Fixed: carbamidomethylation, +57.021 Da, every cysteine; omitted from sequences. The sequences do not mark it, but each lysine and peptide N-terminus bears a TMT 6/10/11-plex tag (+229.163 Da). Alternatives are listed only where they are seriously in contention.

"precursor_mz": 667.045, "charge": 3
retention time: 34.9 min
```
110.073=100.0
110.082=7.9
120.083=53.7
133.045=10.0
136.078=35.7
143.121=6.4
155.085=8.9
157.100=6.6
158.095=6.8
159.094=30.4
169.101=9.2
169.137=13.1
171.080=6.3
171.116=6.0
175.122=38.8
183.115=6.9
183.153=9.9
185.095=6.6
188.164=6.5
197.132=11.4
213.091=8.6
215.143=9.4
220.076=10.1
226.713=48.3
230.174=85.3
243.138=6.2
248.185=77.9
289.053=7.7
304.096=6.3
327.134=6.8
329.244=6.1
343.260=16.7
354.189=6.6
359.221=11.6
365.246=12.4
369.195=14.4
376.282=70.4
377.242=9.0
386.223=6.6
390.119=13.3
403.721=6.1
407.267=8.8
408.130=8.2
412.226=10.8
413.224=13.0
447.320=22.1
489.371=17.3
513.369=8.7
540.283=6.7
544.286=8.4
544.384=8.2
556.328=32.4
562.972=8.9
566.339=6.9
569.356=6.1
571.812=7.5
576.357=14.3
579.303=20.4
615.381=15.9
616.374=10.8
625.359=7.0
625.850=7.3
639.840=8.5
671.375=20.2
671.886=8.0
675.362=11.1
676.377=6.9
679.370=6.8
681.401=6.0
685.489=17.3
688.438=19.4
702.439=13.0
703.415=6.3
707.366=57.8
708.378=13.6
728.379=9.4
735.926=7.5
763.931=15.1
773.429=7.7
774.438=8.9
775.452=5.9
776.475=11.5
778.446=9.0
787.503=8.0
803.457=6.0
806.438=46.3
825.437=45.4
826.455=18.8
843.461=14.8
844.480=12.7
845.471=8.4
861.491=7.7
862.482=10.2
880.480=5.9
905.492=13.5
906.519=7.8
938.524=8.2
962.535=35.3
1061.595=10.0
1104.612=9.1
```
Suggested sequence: FSDQVVGVLPGDGLPNR (0.99)
Mods: only the fixed ones; Elemental formula: C86[13C]4H144N23[15N]O27; Matched intensity: 35%; Order not fixed by the main ion series: S2-D3, G13-L14, P15-N16
Interpreted peaks: 120.083: imm F; 158.095: y1-NH3; 175.122: y1; 185.095: y3-NH3²⁺; 230.174: intact tag; 327.134: PGDG internal; 369.195: y3-NH3; 377.242: b1; 386.223: y3; 413.224: y8²⁺; 556.328: y5; 579.303: b3; 671.375: y6; 679.370: a4; 707.366: b4; 708.378: b4+i; 728.379: y7; 778.446: a5; 806.438: b5; 825.437: y8; 905.492: b6; 938.524: y9; 962.535: b7; 1061.595: b8

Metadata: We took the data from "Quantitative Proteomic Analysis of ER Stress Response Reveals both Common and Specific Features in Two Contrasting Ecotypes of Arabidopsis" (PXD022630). The sample was obtained from Arabidopsis thaliana. The sample: material: whole seedlings. Proteins were subjected to digestion with trypsin. How were the spectra acquired? On Q Exactive, using HCD.